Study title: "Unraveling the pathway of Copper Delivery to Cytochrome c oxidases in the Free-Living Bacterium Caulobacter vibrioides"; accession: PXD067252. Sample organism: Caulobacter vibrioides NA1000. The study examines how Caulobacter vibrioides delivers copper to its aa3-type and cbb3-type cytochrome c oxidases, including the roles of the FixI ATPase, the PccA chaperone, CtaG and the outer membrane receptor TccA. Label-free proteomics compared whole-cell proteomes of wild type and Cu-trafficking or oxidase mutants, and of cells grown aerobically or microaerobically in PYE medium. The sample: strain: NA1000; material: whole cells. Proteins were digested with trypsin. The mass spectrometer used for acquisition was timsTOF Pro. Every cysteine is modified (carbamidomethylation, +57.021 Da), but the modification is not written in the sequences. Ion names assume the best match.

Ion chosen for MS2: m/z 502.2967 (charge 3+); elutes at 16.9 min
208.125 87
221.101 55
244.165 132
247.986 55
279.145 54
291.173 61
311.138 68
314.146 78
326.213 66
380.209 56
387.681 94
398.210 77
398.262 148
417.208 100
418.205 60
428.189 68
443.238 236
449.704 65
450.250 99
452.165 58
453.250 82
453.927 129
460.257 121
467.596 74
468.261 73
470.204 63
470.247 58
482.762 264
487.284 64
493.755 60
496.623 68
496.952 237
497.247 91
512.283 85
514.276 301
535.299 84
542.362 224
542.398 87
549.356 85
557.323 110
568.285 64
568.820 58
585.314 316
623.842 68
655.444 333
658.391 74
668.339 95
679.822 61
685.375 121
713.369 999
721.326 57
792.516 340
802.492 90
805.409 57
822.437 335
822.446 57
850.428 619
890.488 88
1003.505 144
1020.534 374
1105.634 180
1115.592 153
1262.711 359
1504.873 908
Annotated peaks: 713.369 b7 | 1504.873 p | 850.428 b8 | 1020.534 b10 | 792.516 y7 | 822.437 a8 | 655.444 y6 | 585.314 b6 | 514.276 b5 | 443.238 b4 | 542.362 y5 | 1115.592 b11-H2O | 1003.505 b10-NH3 | 244.165 y2 | 685.375 a7 | 417.208 b8-NH3^2+ | 497.247 b5-NH3 | 496.623 p-NH3^3+ | 568.285 b6-NH3
Call: RANTAAQHLGLKPK (0.99)
Share of listed intensity explained: 58%
Backbone bonds with an ion: 8 of 13
Protein match: Exopolyphosphatase (ppx1, A0A0H3C928)
Location: 482-495